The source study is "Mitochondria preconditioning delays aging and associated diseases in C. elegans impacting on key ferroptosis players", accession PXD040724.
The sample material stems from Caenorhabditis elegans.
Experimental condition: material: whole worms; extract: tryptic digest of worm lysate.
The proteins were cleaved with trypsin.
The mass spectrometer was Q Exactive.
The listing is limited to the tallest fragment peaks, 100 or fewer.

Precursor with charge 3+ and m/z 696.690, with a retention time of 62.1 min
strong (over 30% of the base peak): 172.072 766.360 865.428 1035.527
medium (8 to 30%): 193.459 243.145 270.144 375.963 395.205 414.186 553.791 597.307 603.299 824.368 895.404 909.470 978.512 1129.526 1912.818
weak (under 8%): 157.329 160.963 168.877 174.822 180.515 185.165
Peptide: GNVPHKVVQSFAETGQFDK (fairly high)
PTMs: none; Theoretical neutral mass: 2087.0436 Da; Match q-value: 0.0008; Protein's organism: Caenorhabditis elegans
Fragment matches: 172.072 [b2], 243.145 [a3], 824.368 [y7], 895.404 [y8], 909.470 [y16(2+)], 1129.526 [y10]
Probably co-isolated: LSSAGLVYAHYGR/2 at m/z 697.37, with 395.205 [y3], 603.299 [y5], 766.360 [y6], 865.428 [y7], 978.512 [y8]